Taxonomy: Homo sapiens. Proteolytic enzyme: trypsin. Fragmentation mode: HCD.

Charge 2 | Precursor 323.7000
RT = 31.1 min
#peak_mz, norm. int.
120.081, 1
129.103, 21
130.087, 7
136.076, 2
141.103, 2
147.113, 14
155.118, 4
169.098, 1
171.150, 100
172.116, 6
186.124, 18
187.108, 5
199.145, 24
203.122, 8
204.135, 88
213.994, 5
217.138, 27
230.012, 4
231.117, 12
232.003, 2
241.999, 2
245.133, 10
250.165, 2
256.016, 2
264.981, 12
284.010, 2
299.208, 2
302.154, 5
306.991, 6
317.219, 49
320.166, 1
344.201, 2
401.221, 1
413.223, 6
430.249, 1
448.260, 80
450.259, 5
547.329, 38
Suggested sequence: VVMLGK
Confidence: highly likely
Other contenders: none close
Modified residues: none
Chemical formula: C29H55N7O7S
Share of listed intensity explained: 89%
Bond coverage: 5 of 5
Neutral mass: 645.385 Da
Fragment annotation:
147.113: y_1
204.135: y_2
317.219: y_3
448.260: y_4
547.329: y_5
199.145: b_2
129.103: y_1-H2O
130.087: y_1-NH3
186.124: y_2-H2O
187.108: y_2-NH3
299.208: y_3-H2O
430.249: y_4-H2O
171.150: a_2
203.122: internal-VM-CO
217.138: internal-ML-CO
231.117: internal-VM
245.133: internal-ML
302.154: internal-MLG
344.201: internal-VML
401.221: internal-VMLG